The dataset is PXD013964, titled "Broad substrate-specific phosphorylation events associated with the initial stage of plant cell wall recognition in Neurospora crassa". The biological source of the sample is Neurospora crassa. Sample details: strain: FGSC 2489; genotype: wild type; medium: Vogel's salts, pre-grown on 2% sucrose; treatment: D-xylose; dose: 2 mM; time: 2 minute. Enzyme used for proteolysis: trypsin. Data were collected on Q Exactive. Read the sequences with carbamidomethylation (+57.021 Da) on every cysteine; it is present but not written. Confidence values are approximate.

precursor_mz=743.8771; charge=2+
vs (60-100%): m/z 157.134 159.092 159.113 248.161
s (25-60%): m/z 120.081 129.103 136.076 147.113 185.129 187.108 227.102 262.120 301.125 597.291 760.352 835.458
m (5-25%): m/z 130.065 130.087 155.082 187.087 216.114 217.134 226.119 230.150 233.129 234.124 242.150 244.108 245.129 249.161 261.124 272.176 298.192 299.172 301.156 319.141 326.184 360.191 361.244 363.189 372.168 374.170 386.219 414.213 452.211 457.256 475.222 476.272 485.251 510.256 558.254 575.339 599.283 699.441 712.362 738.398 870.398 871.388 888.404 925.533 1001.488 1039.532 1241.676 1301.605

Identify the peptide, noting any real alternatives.
SVNFGFPYVDTLK (prob. 0.85)

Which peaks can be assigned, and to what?
F immonium at 120.08; y1-H2O at 129.10; y1-NH3 at 130.09; Y immonium at 136.08; y1 at 147.11; a2 at 159.11; b2 at 187.11; b3 at 301.16; int(NFG) at 319.14; int(PYV) at 360.19; y3 at 361.24; int(PYVD) at 475.22; y4 at 476.27; y5 at 575.34; y6 at 738.40; y7 at 835.46; y9 at 1039.53
Likely also present: ALGGWLQYSFDTK/2 at m/z 743.37, with b2 at 185.13; b3 at 242.15; y2 at 248.16; b4 at 299.17; y3 at 363.19; b5 at 485.25; y4 at 510.26; y5 at 597.29; y6 at 760.35; y8 at 1001.49